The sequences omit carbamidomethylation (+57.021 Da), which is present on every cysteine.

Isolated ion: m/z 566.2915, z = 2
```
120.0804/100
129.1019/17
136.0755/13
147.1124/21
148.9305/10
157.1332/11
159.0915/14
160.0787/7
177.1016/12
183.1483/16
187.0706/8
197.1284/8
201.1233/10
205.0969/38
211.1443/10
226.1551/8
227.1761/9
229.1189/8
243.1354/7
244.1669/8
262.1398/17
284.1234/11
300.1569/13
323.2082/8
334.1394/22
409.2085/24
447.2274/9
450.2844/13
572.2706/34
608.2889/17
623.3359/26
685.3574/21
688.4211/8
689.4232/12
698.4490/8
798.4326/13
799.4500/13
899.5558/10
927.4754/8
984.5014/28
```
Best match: FGELLYFDK
Match confidence: very high
Also possible: none close
Modifications: none
Molecular formula: C56H78N10O15
Precursor mass error: +3.2 ppm
Matched intensity: 64%
Bond coverage: 8 of 8
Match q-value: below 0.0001
Protein match: Cell division control protein 24 (CDC24, P11433)
Protein positions: 482-490
Observed mass: 1130.568 Da
Residues the ladder does not order: none
Annotated peaks:
```
120.0804/100 immonium F
129.1019/17 y1-H2O
136.0755/13 immonium Y
147.1124/21 y1
148.9305/10 ?
157.1332/11 ?
159.0915/14 ?
160.0787/7 ?
177.1016/12 a2
183.1483/16 ?
187.0706/8 internal GE
197.1284/8 ?
201.1233/10 ?
205.0969/38 b2
211.1443/10 ?
226.1551/8 ?
227.1761/9 internal LL
229.1189/8 ?
243.1354/7 internal EL
244.1669/8 ?
262.1398/17 y2
284.1234/11 ?
300.1569/13 internal GEL
323.2082/8 ?
334.1394/22 b3
409.2085/24 y3
447.2274/9 b4
450.2844/13 ?
572.2706/34 y4
608.2889/17 ?
623.3359/26 ?
685.3574/21 y5
688.4211/8 ?
689.4232/12 ?
698.4490/8 ?
798.4326/13 y6
799.4500/13 ?
899.5558/10 ?
927.4754/8 y7
984.5014/28 y8
```

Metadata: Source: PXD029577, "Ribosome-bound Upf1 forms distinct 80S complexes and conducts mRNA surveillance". Source organism: Saccharomyces cerevisiae. Conditions of this sample: method: Orbitrap Fusion Lumos, C-terminal FLAG tag dataset. Proteins were subjected to digestion with trypsin.